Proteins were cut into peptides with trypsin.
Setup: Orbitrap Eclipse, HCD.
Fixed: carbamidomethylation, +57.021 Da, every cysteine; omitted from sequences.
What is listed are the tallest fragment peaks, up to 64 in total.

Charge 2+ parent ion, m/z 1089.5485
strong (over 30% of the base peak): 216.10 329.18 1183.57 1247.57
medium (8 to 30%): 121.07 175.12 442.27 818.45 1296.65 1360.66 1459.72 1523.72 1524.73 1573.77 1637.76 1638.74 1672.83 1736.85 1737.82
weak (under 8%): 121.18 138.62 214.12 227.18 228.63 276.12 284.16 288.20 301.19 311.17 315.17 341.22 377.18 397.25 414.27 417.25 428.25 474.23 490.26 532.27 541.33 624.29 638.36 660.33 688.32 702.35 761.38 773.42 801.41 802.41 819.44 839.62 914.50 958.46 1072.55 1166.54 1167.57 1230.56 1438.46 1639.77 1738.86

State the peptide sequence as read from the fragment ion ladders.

The precursor sits at m/z 1089.5485 with charge 2+, so the neutral mass is 2177.082 Da.

For the y series, read from the C-terminus and start from water plus a proton (19.018):
y1 175.12: +156.10 = R
y2 288.20: +113.08 = L/I
y3 417.25: +129.05 = E
y4 532.27: +115.02 = D
y5 660.33: +128.06 = Q
y6 761.38: +101.05 = T
y? 1247.57: +486.19 = an unassigned stretch
y? 1360.66: +113.09 = L/I
y? 1523.72: +163.06 = Y
y? 1637.76: +114.04 = N
y? 1736.85: +99.09 = V
MH+ exceeds the last y ion by 441.24, corresponding to an unassigned stretch

b-ion series, N-terminus onward, starting at 1.007 (a proton):
b2 216.10: +215.09 = a gap consistent with N + T, or Q + S
b3 329.18: +113.08 = L/I
b4 442.27: +113.09 = L/I
b5 541.33: +99.06 = V
b7 818.45: +277.12 = a gap consistent with N + Y

Reading, N- to C-terminus: {215.09}LLVNYL{486.19}TQDELR (unresolved stretches are given as masses). Each L may be isoleucine.

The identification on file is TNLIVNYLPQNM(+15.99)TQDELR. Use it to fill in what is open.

- TN: calculated 215.091, observed 215.09
- PQNM(+15.99): calculated 486.190, observed 486.19
The whole peptide comes to 2177.079 Da, against 2177.082 measured.

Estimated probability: 99%
Annotated peaks: 175.12 -> y1, 288.20 -> y2, 417.25 -> y3, 532.27 -> y4, 660.33 -> y5, 761.38 -> y6, 1247.57 -> y10, 624.29 -> y10++, 1360.66 -> y11, 1523.72 -> y12, 1637.76 -> y13, 1736.85 -> y14, 216.10 -> b2, 329.18 -> b3, 442.27 -> b4, 541.33 -> b5, 818.45 -> b7, 958.46 -> y8-CH4SO, 1183.57 -> y10-CH4SO, 1230.56 -> y10-NH3, 1296.65 -> y11-CH4SO, 1459.72 -> y12-CH4SO, 1573.77 -> y13-CH4SO, 1672.83 -> y14-CH4SO, 311.17 -> b3-H2O, 638.36 -> b6-NH3, 801.41 -> b7-NH3, 914.50 -> b8-NH3, 301.19 -> a3, 414.27 -> a4, 214.12 -> internal VN, 227.18 -> internal LI, 341.22 -> internal NLI, 377.18 -> internal VNY, 490.26 -> internal IVNY, 1524.73 -> y12 iso1